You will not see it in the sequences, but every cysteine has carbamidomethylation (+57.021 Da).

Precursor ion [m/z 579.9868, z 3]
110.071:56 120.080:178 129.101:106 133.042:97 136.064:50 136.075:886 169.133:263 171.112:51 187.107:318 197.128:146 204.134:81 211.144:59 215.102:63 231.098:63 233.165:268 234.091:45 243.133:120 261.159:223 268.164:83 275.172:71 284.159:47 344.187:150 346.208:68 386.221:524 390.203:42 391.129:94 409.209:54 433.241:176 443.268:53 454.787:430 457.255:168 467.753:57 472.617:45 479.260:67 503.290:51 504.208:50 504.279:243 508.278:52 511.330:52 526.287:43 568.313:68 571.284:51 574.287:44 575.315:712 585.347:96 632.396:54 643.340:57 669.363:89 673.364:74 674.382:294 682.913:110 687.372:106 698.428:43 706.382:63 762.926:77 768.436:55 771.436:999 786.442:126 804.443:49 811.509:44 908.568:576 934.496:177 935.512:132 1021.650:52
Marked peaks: 204.134: y2+ +GK, 275.172: y3+ +A, 346.208: y4+ +A, 433.241: y5+ +S, 504.279: y6+ +A, 575.315: y7+ +A, 674.382: y8+ +V, 771.436: y9+ +P, 386.221: y9++, 934.496: y10+ +Y, 467.753: y10++, 261.159: b2+ +LF, 503.290: b4+ +LE, 804.443: b7+ +TTV, 129.101: y1-H2O+, 187.107: y2-NH3+, 508.278: y11-H2O++, 687.372: b6-H2O+, 786.442: b7-H2O+, 233.165: a2+, 169.133: int PV-CO, 171.112: int VA, 197.128: int PV, 231.098: int ET, 243.133: int LE, 268.164: int PVA, 390.203: int FLE, 120.080: imm F, 136.075: imm Y
Possible sequences: {"LFLETTVYPVAASAAGK": "secure"}
Elemental formula: C81H128N18O24 | Calculated mass: 1736.9349 Da | Error: +2.1 ppm | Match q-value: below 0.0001 | From protein: Transmembrane protein (TGME49_313080, A0A125YIQ9) | Location: 309-325 | Neutral mass: 1736.939 Da | Residues whose order the peaks leave open: L1-F2, L3-E4, T5-V7, G16-K17

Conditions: The sample was prepared from Toxoplasma gondii ME49. The sample: strain: ME49; extract: in-gel tryptic digest. The digest was prepared with trypsin. Mass spectrometer: Orbitrap Eclipse.